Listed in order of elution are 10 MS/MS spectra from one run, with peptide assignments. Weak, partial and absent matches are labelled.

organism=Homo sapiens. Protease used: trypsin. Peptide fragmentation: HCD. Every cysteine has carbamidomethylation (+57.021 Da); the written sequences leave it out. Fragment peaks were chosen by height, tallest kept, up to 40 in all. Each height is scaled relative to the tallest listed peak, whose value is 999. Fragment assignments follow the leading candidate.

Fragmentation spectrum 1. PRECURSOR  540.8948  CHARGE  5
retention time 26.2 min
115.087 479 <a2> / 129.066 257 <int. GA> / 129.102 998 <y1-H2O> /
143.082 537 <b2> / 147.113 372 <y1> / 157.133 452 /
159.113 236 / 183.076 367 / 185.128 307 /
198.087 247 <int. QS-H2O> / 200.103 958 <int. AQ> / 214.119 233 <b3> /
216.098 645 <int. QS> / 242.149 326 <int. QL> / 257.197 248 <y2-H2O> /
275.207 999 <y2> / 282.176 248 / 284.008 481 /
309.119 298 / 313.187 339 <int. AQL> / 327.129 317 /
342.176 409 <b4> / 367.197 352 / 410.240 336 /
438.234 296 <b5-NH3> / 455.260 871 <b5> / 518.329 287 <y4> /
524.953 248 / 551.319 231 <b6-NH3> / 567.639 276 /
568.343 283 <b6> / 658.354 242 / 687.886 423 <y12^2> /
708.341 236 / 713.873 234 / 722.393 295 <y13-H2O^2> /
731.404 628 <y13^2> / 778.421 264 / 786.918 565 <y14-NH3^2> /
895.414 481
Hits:
#1 AAAQLLQSQAQQSGAQQTKKDKDKK as its M+1 isotope, 0.90
Calculated mass: 2698.4362 Da
Organism: Homo sapiens
Observed mass: 2699.438 Da (M+1 peak)

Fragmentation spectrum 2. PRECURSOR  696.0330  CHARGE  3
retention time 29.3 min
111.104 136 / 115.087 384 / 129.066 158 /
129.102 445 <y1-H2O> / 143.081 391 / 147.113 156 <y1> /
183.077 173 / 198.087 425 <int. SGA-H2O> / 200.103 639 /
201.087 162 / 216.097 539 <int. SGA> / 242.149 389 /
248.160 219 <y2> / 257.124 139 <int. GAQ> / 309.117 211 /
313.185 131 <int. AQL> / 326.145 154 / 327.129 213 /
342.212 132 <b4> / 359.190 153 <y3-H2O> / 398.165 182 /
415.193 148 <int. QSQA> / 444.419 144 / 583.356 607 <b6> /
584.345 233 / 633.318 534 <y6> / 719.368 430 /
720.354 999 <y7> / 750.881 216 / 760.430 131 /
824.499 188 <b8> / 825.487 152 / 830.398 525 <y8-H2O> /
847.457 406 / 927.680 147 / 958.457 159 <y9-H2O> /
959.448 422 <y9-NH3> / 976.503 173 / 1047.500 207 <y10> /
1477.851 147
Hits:
#1 KAAAQLLQSQAQQSGAQQ(deam)TK, 0.45
#2 KAAAQLLQSQAQQSGAQ(deam)QTK, 0.40
Positional isomers that this scan does not fully resolve.
Organism: Homo sapiens
Observed mass: 2085.077 Da

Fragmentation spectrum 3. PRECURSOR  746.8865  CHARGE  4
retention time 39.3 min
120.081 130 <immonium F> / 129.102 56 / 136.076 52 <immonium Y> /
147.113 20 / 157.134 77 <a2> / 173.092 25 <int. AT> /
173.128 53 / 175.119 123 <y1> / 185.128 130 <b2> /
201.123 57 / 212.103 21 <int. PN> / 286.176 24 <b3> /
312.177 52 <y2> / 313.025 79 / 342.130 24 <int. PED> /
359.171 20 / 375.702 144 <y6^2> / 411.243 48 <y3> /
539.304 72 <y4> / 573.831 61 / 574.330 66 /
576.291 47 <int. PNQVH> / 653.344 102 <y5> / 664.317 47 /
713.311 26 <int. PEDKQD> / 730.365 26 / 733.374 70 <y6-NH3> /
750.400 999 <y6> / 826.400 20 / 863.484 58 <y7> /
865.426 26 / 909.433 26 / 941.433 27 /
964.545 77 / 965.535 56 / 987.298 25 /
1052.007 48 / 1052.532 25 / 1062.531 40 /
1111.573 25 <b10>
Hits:
#1 LATPEDKQDIDKQYVGFATLPNQVHR as its M+1 isotope, 0.90
Calculated mass: 2982.5199 Da
Organism: Homo sapiens
Observed mass: 2983.517 Da (M+1 peak)

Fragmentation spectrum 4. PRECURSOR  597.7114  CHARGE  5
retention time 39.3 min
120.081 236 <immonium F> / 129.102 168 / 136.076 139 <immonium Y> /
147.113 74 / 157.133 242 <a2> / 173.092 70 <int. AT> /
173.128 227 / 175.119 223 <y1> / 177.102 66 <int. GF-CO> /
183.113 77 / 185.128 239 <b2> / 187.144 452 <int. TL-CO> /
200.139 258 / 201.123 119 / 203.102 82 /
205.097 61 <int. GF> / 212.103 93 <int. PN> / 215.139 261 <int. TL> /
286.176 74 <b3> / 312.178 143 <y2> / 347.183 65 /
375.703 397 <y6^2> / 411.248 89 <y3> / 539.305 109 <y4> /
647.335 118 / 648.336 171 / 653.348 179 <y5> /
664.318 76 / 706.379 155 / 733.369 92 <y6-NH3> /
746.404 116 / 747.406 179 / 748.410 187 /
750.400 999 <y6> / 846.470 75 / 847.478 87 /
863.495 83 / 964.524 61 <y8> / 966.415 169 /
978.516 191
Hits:
#1 LATPEDKQDIDKQYVGFATLPNQVHR as its M+1 isotope, 0.90
Calculated mass: 2982.5199 Da
Organism: Homo sapiens
Observed mass: 2983.521 Da (M+1 peak)

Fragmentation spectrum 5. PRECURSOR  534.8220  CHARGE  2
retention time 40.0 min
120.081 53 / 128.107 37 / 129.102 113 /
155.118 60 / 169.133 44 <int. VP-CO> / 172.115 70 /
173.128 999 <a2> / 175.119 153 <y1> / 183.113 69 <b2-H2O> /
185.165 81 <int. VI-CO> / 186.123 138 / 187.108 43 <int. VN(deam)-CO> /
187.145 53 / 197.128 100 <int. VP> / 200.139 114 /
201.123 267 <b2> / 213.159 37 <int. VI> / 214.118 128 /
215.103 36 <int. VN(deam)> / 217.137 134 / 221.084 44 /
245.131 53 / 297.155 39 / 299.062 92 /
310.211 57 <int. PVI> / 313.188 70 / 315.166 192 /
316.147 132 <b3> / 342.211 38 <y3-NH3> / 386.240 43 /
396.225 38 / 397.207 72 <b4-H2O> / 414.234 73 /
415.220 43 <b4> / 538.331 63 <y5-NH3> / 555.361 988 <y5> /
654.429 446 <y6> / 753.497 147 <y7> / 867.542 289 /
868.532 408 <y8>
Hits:
#1 TVN(deam)VVPVIAR, 0.85
#2 TVNVVPVIAR as its M+1 isotope, 0.10
A deamidated peptide is hard to tell from a heavier isotope of the unmodified one.
Calculated mass: 1067.6339 Da
Organism: Homo sapiens
Observed mass: 1067.629 Da

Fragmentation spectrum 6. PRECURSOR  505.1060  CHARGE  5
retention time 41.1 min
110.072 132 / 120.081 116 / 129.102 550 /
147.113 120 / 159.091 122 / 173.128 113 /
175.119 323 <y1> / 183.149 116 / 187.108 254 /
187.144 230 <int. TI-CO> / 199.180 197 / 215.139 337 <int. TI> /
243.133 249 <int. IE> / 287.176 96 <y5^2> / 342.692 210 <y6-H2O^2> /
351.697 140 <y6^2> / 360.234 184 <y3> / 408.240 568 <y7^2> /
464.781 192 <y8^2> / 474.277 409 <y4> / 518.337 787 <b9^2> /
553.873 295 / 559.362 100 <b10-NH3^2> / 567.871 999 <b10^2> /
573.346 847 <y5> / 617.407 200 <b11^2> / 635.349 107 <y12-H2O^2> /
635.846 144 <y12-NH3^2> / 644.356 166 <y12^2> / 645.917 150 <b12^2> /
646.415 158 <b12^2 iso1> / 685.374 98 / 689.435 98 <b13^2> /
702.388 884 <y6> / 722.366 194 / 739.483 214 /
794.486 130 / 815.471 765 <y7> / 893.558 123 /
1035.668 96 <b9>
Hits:
#1 KIKDRLPLAVVGSNTIIEVNGKR as its M+1 isotope, 0.90
Calculated mass: 2519.4911 Da
Organism: Homo sapiens
Observed mass: 2520.494 Da (M+1 peak)

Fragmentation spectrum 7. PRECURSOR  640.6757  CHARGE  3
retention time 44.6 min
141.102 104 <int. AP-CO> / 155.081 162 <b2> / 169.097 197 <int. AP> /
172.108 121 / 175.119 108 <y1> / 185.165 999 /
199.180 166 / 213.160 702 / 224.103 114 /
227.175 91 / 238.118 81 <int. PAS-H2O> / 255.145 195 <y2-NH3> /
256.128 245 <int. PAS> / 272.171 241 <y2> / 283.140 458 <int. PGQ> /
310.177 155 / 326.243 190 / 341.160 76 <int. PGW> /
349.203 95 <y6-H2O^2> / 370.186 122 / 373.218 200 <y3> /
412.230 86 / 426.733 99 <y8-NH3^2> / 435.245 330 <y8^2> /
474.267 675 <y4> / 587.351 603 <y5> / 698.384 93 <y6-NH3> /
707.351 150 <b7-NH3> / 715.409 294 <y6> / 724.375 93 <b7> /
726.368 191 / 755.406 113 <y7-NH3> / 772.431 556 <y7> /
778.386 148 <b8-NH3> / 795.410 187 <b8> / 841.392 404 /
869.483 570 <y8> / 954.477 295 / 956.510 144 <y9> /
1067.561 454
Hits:
#1 GPGWVNLAPASPGQLTTPR as its M+1 isotope, 0.90
Calculated mass: 1918.0061 Da
Organism: Homo sapiens
Observed mass: 1919.005 Da (M+1 peak)

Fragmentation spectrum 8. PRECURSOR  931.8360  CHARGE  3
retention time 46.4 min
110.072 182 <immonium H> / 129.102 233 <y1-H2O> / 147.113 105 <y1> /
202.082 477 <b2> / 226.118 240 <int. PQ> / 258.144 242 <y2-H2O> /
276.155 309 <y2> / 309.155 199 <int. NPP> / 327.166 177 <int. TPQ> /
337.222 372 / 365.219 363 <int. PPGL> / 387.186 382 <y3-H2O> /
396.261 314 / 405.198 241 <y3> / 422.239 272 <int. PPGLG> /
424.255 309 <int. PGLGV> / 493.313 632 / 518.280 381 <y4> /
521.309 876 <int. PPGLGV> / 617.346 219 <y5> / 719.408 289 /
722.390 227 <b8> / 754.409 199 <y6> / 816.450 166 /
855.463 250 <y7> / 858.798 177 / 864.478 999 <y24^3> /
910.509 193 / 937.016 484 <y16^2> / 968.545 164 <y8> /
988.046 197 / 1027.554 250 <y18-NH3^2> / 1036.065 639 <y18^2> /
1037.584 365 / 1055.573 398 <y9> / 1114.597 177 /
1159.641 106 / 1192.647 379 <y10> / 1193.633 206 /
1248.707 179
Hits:
#1 SNPPGLGVPTPQTLQLHSLTHVIEEK as its M+1 isotope, 0.90
Calculated mass: 2791.4868 Da
Organism: Homo sapiens
Observed mass: 2792.486 Da (M+1 peak)

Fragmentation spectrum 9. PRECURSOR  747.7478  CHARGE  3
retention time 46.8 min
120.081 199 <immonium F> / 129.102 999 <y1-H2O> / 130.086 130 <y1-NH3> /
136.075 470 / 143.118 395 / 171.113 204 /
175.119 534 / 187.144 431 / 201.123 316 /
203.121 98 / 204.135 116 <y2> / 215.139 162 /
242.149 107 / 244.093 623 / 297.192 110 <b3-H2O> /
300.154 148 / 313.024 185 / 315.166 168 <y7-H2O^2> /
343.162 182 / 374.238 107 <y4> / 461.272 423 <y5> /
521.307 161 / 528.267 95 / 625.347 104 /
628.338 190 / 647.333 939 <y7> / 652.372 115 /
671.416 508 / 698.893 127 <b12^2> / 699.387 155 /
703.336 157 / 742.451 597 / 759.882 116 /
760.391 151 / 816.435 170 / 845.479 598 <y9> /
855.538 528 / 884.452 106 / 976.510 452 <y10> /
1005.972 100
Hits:
#1 KSVKKGFEFTLMVVGESGLGK, 0.90
Calculated mass: 2240.2239 Da
Organism: Homo sapiens
Observed mass: 2240.222 Da

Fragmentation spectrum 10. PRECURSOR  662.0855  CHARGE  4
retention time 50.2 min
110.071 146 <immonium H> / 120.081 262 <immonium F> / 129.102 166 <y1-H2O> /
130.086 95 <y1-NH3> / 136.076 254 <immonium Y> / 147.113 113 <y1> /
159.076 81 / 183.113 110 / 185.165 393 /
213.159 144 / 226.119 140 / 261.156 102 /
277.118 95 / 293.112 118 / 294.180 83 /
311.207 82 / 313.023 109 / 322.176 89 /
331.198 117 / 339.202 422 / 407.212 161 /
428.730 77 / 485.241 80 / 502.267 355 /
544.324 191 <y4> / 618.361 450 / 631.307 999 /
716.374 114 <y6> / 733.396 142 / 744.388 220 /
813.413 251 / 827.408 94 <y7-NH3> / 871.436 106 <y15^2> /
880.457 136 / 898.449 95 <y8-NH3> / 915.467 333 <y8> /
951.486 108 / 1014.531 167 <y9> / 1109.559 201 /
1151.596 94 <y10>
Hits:
#1 (ac)-QGLYELSASNFELHVAQGDHFIK, 0.90
Calculated mass: 2644.2922 Da
Organism: Homo sapiens
Observed mass: 2644.313 Da